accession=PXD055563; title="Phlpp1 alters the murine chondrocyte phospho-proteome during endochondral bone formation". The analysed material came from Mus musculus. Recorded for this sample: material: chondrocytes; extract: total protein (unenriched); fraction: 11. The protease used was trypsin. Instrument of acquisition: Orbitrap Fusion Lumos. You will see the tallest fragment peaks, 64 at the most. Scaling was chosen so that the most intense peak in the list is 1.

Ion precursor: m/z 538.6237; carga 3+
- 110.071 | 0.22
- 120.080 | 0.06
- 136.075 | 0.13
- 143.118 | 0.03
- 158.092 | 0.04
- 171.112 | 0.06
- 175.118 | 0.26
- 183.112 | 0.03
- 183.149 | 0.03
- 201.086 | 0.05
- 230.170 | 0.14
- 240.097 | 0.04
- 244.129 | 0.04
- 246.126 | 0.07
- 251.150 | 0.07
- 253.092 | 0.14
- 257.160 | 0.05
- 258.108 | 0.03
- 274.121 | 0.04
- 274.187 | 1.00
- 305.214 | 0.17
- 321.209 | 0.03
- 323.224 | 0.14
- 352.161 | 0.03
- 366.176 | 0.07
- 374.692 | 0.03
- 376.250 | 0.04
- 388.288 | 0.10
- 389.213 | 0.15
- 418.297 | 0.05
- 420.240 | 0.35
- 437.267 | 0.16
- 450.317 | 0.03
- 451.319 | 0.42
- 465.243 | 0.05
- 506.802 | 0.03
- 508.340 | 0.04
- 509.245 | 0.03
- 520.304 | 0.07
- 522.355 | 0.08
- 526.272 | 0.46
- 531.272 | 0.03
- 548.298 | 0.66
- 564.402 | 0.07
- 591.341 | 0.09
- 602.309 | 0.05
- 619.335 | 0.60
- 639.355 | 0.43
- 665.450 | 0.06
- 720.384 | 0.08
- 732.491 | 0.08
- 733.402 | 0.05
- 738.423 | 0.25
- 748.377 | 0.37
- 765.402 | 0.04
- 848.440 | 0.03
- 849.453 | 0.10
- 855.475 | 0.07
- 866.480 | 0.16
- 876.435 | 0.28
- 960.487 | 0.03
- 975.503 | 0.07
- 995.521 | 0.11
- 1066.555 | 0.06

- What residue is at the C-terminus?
  Arginine, symbol R.

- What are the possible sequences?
  (+304.21)-DQAEQVLHDVR
Posterior probability: 99%

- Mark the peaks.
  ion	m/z
y2	274.187
b2	548.298
b3	619.335
y4	526.272
y5	639.355
b4	748.377
b1	420.240
b5	876.435
y1	175.118
y6	738.423
Imm-H	110.071
intact tag	305.214
y7	866.480
y3	389.213
internal HD	253.092
y8	995.521
y7-NH3	849.453
a3	591.341
a4	720.384
b6	975.503
internal LHD	366.176
internal LH	251.150
a2	520.304
y9	1066.555
y2-NH3	257.160
b3-NH3	602.309
internal VLHD	465.243
internal AE	201.086
internal EQ-H2O	240.097
y1-NH3	158.092
b2-NH3	531.272
y4-NH3	509.245
internal EQ	258.108
internal HDV	352.161
a5	848.440